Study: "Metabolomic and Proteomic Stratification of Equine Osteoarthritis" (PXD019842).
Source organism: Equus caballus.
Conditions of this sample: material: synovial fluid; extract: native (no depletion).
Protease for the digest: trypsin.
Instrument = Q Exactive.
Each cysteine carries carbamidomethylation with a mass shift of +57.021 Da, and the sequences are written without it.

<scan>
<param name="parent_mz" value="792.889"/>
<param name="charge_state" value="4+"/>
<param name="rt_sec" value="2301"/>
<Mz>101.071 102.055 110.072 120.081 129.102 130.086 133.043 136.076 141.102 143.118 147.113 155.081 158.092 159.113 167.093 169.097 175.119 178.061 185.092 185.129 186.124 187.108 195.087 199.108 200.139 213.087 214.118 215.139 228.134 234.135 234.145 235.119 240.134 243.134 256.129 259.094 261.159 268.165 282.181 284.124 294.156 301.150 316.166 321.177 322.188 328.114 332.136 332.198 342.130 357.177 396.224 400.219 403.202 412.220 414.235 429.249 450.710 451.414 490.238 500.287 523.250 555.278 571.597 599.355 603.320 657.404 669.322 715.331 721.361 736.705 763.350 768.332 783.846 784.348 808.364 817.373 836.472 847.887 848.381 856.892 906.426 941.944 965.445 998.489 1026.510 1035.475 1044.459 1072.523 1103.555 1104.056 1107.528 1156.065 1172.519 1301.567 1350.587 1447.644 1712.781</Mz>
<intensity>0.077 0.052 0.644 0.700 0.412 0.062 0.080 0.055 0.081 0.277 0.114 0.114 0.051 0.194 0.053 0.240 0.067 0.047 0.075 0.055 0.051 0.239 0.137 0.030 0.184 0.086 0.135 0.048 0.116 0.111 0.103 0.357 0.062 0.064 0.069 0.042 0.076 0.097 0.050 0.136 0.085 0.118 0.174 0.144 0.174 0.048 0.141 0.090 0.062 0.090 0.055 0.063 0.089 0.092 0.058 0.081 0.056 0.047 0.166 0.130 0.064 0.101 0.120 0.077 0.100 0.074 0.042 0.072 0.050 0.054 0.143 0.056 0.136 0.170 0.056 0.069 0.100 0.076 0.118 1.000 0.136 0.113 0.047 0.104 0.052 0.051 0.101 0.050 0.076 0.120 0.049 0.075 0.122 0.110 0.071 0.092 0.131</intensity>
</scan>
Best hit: VSVNLEESPAFLAVPGEKEQGSHCISGNGR
Match probability: 99%
Molecular formula: C134H214N40O47S | Calculated monoisotopic mass: 3167.5306 Da | Cleavages seen: 19 of 29 | Neutral mass: 3167.527 Da
Assigned peaks:
175.119,y1
403.202,y4
490.238,y5
603.320,y6
763.350,y7
450.710,y8^2
1044.459,y10
1172.519,y11
1301.567,y12
715.331,y13^2
808.364,y15^2
1712.781,y16
856.892,y16^2
571.597,y16^3
906.426,y17^2
941.944,y18^2
998.489,y19^2
1156.065,y22^2
187.108,b2
400.219,b4
1026.510,b10
158.092,y1-NH3
847.887,y16-H2O^2
848.381,y16-NH3^2
169.097,b2-H2O
268.165,b3-H2O
159.113,a2
155.081,PG internal
185.092,SP internal
185.129,LA internal
186.124,VN-CO internal
200.139,NL-CO internal
214.118,VN internal
215.139,LE-CO internal
228.134,NL internal
243.134,LE internal
256.129,SPA internal
259.094,EE internal
261.159,FL internal
284.124,PGE internal
301.150,SVN internal
316.166,PAF internal
332.198,AFL internal
357.177,NLE internal
412.220,PGEK internal
414.235,SVNL internal
429.249,PAFL internal
500.287,PAFLA internal
599.355,PAFLAV internal
669.322,PGEKEQ internal
101.071,Imm-Q
102.055,Imm-E
110.072,Imm-H
120.081,Imm-F
133.043,Imm-C(cam)